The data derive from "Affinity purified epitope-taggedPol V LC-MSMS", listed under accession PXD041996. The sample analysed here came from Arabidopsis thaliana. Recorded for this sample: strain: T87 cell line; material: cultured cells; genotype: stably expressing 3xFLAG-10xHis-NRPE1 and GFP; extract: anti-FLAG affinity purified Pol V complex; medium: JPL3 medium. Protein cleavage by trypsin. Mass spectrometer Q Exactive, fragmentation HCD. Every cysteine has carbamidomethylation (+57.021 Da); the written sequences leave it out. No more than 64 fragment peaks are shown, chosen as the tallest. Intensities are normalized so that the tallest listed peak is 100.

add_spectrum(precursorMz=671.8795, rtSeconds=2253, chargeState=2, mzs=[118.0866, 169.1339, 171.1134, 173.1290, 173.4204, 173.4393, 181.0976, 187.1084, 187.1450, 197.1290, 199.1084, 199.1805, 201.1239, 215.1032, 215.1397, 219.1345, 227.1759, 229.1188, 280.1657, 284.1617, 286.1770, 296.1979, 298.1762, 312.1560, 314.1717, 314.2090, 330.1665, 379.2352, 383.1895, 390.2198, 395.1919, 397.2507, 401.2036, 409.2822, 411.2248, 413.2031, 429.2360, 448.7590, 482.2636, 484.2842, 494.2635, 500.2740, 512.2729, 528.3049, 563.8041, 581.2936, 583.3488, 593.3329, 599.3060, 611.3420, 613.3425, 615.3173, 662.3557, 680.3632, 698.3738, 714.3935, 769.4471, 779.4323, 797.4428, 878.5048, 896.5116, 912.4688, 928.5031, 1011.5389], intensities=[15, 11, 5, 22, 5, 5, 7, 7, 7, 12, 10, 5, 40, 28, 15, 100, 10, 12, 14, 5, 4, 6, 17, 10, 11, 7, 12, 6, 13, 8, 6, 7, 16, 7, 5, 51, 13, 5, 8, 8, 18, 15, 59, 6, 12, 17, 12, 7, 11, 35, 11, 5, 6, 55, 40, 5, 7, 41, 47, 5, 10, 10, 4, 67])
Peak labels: 118.0866 y1 | 219.1345 y2 | 197.1290 b2 | 298.1762 b3 | 512.2729 b5 | 611.3420 b6 | 698.3738 b7 | 797.4428 b8 | 896.5116 b9 | 1011.5389 b10 | 201.1239 y2-H2O | 314.2090 y3-H2O | 429.2360 y4-H2O | 528.3049 y5-H2O | 928.5031 y9-H2O | 280.1657 b3-H2O | 379.2352 b4-H2O | 494.2635 b5-H2O | 593.3329 b6-H2O | 680.3632 b7-H2O | 779.4323 b8-H2O | 878.5048 b9-H2O | 169.1339 a2 | 583.3488 a6 | 769.4471 a8 | 171.1134 internal PT-CO | 181.0976 internal PT-H2O | 187.1084 internal VS | 187.1450 internal LT-CO | 199.1084 internal PT | 215.1032 internal VD | 215.1397 internal LT | 229.1188 internal DL | 286.1770 internal VSV | 312.1560 internal DLT-H2O | 314.1717 internal VDV | 330.1665 internal DLT | 401.2036 internal VDVS | 413.2031 internal PTVD | 599.3060 internal PTVDVS
Hits: {"VPTVDVSVVDLTV": "95%", "PVTVDVSVVDLTV": "5%"}
These differ by one swap of neighbours.
Elemental formula: C60H103N13O21
Share of listed intensity explained: 81%
Bond coverage: 10 of 12
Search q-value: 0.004
Neutral mass: 1341.744 Da
Termini: one end was not made by the enzyme
Order not fixed by the main ion series: V1-P2, V4-D5